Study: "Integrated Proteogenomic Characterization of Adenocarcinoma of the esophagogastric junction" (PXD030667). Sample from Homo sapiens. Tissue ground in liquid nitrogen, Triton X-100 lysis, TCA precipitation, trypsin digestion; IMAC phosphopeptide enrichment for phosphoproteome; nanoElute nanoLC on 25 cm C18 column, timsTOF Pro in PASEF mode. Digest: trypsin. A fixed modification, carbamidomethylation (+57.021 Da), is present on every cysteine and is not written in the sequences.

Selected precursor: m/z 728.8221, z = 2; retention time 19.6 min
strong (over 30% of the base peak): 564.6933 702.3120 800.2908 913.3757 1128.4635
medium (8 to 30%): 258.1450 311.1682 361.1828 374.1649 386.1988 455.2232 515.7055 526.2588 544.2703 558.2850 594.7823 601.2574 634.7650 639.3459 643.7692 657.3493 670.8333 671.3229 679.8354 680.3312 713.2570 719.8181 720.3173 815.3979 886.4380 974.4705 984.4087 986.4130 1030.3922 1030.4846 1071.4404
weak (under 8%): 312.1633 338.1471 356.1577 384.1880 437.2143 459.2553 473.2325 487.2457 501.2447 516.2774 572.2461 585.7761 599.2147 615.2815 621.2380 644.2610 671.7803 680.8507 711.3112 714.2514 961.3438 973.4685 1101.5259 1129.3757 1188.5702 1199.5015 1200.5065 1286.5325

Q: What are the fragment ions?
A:
361.1828	y(3)
599.2147	y(5)
713.2570	y(6)
800.2908	y(7)
913.3757	y(8)
984.4087	y(9)
1071.4404	y(10)
1128.4635	y(11)
1199.5015	y(12)
1286.5325	y(13)
643.7692	y(13)²⁺
258.1450	b(3)
386.1988	b(5)
473.2325	b(6)
544.2703	b(7)
657.3493	b(8)
501.2447	y(5)-H3PO4
615.2815	y(6)-H3PO4
702.3120	y(7)-H3PO4
815.3979	y(8)-H3PO4
886.4380	y(9)-H3PO4
973.4685	y(10)-H3PO4
1030.4846	y(11)-H3PO4
1101.5259	y(12)-H3PO4
594.7823	y(13)-H3PO4²⁺
634.7650	y(13)-H2O²⁺
311.1682	b(4)-H2O
455.2232	b(6)-H2O
526.2588	b(7)-H2O
639.3459	b(8)-H2O
516.2774	a(7)
679.8354	p-H3PO4²⁺
719.8181	p-H2O²⁺
680.3312	p-H3PO4²⁺+i
720.3173	p-H2O²⁺+i
974.4705	y(10)-H3PO4+i
1200.5065	y(12)+i

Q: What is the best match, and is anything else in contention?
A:
1) VASAGSAISNAS[Phospho]GER (99%)

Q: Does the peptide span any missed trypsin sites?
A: None.